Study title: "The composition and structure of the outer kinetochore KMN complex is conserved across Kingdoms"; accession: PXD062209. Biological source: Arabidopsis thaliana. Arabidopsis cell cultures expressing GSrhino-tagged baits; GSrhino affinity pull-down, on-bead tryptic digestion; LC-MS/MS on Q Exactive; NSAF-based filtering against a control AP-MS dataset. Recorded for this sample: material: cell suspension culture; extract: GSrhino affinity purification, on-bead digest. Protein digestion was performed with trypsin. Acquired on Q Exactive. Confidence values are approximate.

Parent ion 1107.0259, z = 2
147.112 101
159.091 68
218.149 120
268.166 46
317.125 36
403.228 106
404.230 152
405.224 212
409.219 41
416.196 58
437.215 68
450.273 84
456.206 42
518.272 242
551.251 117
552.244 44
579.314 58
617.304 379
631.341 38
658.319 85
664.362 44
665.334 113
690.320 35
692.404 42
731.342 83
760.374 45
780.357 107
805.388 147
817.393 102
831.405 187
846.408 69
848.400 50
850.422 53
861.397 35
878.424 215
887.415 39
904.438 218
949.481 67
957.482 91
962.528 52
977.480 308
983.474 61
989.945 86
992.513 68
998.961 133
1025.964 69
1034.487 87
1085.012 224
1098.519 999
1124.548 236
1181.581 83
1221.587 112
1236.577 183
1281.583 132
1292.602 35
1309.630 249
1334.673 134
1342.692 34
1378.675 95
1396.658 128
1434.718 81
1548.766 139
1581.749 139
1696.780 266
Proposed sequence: TFRPDNFVFGQSGAGNNWAK
Posterior probability: 0.99
Molecular formula: C100H141N29O29
Intensity explained: 59%
Bonds covered: 15 of 19
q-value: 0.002
Cleavage: one end was not made by the enzyme
Fragment ions: {"1098.519": "precursor-NH3²⁺", "617.304": "b5", "977.480": "b8", "1309.630": "b11", "518.272": "y4", "1124.548": "b9", "904.438": "y9", "878.424": "b7", "405.224": "b3", "1236.577": "y12", "404.230": "y3", "1581.749": "b15", "1396.658": "b12", "218.149": "y2", "817.393": "y8", "147.112": "y1", "1378.675": "b12-H2O", "989.945": "b18-NH3²⁺", "1181.581": "b10", "731.342": "b6", "159.091": "Imm-W", "850.422": "a7", "848.400": "b16²⁺", "760.374": "y7", "887.415": "y9-NH3", "690.320": "b12-NH3²⁺", "861.397": "b7-NH3", "1292.602": "b11-NH3"}